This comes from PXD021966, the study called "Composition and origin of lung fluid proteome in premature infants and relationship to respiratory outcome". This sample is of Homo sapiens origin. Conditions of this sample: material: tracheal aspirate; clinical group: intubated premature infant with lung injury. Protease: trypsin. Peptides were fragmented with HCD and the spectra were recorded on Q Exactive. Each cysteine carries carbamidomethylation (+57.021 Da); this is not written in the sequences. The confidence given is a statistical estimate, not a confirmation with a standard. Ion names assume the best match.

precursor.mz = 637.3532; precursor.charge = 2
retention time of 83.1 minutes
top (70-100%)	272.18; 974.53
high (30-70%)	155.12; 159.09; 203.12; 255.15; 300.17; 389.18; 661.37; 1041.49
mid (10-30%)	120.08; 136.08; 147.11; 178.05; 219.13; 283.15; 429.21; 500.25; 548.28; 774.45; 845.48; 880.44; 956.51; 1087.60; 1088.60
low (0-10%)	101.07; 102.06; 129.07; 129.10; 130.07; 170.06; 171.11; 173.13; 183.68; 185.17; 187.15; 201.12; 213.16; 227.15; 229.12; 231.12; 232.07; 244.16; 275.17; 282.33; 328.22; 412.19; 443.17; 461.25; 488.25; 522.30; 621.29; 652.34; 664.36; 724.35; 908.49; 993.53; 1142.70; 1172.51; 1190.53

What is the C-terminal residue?
Lysine, symbol K.

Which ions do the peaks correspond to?
147.11 -> y1 +K, 275.17 -> y2 +Q, 461.25 -> y3 +W, 548.28 -> y4 +S, 661.37 -> y5 +L, 774.45 -> y6 +I, 845.48 -> y7 +A, 974.53 -> y8 +E, 1087.60 -> y9 +L, 300.17 -> b2 +WL, 429.21 -> b3 +E, 500.25 -> b4 +A, 129.10 -> y1-H2O, 956.51 -> y8-H2O, 272.18 -> a2, 173.13 -> int. LS-CO, 201.12 -> int. LS, 101.07 -> immonium Q, 102.06 -> immonium E, 159.09 -> immonium W, 1088.60 -> y9 13C

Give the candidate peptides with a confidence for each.
WLEAILSWQK [almost certain, 99%]